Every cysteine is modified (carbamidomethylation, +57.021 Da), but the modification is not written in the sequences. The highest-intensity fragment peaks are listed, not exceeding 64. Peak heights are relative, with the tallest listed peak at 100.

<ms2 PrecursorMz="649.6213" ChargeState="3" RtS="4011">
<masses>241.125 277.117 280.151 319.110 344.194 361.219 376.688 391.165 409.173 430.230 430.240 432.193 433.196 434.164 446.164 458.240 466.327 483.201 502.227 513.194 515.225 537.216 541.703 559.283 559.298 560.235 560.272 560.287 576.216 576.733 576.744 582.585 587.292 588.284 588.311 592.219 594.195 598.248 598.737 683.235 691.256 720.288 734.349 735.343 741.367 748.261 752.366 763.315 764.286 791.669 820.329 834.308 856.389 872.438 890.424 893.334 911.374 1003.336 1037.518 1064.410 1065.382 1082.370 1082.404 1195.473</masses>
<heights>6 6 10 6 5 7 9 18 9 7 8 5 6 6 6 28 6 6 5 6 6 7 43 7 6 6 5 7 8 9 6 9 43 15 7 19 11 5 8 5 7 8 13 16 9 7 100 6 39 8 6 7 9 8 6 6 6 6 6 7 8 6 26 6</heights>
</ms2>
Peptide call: TCGLCGDFNGIPVFNEF
Probability: 0.90
Other contenders: none close
Intensity explained: 38%; Cleavages seen: 6 of 16; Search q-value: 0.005; Precursor neutral mass: 1945.842 Da; Cleavage: one end was not made by the enzyme; Residues whose order the peaks leave open: T1-G3, G6-G10, P12-F14, N15-F17
Matched peaks: 409.173 (y3 +NEF), 752.366 (y6 +PVF), 319.110 (b3 +TCG), 432.193 (b4 +L), 592.219 (b5 +C), 1082.404 (b10), 1195.473 (b11 +I), 277.117 (y2-H2O), 391.165 (y3-H2O), 734.349 (y6-H2O), 735.343 (y6-NH3), 893.334 (b8-H2O), 1064.410 (b10-H2O), 1065.382 (b10-NH3), 458.240 (int(PVFN))

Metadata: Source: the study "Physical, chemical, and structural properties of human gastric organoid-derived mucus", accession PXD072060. Species listed for the study: Homo sapiens and Sus scrofa domesticus. Peptides were produced with trypsin as the protease. Instrument for these spectra: Bruker Daltonics timsTOF series.